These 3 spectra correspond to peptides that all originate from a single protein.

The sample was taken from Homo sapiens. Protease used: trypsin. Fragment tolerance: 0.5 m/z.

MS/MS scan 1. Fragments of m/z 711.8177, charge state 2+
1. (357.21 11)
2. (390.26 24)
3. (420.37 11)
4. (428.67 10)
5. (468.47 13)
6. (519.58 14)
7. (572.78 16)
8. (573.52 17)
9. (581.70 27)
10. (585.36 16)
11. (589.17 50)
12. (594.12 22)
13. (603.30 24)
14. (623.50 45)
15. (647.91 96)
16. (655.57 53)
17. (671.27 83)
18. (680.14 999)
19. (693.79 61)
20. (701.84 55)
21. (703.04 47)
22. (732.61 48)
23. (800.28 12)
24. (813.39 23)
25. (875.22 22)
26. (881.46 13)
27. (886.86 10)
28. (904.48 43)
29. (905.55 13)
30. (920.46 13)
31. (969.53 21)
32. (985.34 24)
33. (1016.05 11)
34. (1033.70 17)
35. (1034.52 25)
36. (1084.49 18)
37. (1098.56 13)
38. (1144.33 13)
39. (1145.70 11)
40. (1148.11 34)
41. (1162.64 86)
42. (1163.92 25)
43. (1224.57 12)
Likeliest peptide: LM(+15.99)EEGDM(+15.99)FYKK
Reliability: 0.99
Peak identities: 1162.64 (y9), 655.57 (y10(2+)), 732.61 (y5), 904.48 (y7), 985.34 (b8), 390.26 (b3), 905.55 (y7+i)

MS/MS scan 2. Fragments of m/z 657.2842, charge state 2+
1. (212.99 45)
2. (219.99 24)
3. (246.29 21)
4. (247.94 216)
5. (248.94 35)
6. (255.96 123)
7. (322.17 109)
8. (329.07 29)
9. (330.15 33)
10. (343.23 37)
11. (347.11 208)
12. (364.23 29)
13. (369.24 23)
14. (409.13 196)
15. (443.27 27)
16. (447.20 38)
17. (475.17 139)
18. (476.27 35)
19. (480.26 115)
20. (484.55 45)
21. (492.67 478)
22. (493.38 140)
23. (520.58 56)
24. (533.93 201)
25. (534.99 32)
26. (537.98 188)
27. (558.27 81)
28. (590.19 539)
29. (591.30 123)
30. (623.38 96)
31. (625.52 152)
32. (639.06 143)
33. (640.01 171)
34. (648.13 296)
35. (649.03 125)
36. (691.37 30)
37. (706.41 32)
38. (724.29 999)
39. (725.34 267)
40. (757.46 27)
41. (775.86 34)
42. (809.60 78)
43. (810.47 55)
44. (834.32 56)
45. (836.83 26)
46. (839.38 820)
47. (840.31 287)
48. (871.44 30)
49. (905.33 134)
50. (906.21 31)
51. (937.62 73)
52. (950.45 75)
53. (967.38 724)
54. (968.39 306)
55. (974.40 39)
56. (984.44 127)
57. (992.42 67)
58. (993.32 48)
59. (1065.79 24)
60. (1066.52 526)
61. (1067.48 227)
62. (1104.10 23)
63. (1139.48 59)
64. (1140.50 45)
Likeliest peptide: SC(+57.02)VQDPM(+15.99)ASFR
Reliability: 0.99
Peak identities: 724.29 (y6), 839.38 (y7), 967.38 (y8), 590.19 (b5), 1066.52 (y9), 968.39 (y8+i), 648.13 (prec-H2O(2+)), 840.31 (y7+i), 725.34 (y6+i), 1067.48 (y9+i), 247.94 (b2), 347.11 (b3), 533.93 (y9(2+)), 409.13 (y3), 475.17 (b4), 905.33 (b8), 591.30 (b5+i), 480.26 (y4), 322.17 (y2), 950.45 (y8-NH3), 992.42 (b9), 1139.48 (b10), 834.32 (b7), 993.32 (b9+i), 1140.50 (b10+i), 974.40 (b9-H2O), 447.20 (a4), 476.27 (b4+i), 706.41 (y6-H2O), 906.21 (b8+i), 329.07 (b3-H2O), 219.99 (a2)

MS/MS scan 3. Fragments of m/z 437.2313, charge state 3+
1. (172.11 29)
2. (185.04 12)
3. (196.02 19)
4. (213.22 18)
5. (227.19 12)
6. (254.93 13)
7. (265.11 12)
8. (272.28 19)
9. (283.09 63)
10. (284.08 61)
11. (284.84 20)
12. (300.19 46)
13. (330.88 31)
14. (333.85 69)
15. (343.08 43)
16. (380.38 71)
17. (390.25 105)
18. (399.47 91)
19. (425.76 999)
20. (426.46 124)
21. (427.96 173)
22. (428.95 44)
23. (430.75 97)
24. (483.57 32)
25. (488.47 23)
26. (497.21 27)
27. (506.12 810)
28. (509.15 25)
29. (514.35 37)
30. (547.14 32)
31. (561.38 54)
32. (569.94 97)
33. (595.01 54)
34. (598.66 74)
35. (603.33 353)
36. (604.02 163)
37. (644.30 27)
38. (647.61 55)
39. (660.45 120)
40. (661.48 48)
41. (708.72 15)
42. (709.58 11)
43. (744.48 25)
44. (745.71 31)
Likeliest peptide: NGQC(+57.02)ALVHAALR
Reliability: 0.99
Peak identities: 425.76 (y8(2+)), 506.12 (y9(2+)), 390.25 (y7(2+)), 569.94 (y10(2+)), 399.47 (y11(3+)), 333.85 (y6(2+)), 283.09 (b3-NH3), 300.19 (b3), 172.11 (b2), 644.30 (b6)

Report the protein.
Protein TANC2 (TANC2, Q9HCD6).